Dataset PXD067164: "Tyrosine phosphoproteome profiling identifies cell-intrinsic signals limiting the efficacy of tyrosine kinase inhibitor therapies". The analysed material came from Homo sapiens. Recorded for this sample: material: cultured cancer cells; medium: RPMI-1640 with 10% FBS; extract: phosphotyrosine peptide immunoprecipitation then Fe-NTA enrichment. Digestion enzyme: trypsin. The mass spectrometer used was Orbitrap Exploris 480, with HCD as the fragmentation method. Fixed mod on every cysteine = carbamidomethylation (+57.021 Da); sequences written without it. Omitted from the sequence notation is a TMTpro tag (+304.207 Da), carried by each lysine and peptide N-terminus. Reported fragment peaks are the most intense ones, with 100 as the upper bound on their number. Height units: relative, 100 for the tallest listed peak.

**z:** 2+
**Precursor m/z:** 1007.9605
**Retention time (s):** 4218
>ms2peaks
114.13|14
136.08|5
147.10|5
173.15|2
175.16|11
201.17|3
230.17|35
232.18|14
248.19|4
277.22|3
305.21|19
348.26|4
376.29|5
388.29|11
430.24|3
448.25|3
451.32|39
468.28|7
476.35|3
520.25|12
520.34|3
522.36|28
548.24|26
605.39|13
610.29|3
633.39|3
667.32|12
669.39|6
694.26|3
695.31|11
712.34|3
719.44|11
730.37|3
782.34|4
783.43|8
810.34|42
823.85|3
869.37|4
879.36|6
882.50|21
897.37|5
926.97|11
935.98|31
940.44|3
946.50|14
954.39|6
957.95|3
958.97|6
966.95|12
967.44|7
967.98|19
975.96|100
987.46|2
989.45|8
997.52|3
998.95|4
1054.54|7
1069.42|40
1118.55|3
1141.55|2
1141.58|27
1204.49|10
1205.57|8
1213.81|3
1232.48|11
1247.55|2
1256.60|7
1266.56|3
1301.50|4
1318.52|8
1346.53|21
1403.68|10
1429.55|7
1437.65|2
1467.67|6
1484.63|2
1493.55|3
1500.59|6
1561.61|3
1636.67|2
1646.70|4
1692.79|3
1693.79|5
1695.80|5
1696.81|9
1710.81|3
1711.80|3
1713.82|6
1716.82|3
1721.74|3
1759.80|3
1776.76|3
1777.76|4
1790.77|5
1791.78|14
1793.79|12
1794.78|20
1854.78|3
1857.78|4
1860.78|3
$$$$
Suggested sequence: Y(+79.97)FDSGDYNM(+15.99)AK
Confidence: 0.99
Matched intensity: 60%
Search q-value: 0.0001
Observed mass: 2013.906 Da
Annotated peaks:
ion	m/z
immonium Y	136.08
whole tag	305.21
y1	451.32
a1	520.25
y2	522.36
b1	548.24
y3-CH4SO	605.39
a2	667.32
y3	669.39
b2	695.31
y4-CH4SO	719.44
a3	782.34
y4	783.43
b3	810.34
a4	869.37
b4-H2O	879.36
y5-CH4SO	882.50
b4	897.37
y5	946.50
b5	954.39
parent-H3PO4 2+	958.97
parent-CH4SO 2+	975.96
y6-CH4SO	997.52
parent-H2O 2+	998.95
y7-CH4SO	1054.54
b6	1069.42
y7	1118.55
y8-CH4SO	1141.58
a7	1204.49
y8	1205.57
b7	1232.48
y9-CH4SO	1256.60
a8	1318.52
b8	1346.53
y10-CH4SO	1403.68
b9-CH4SO	1429.55
y10	1467.67
b9	1493.55
b10-CH4SO	1500.59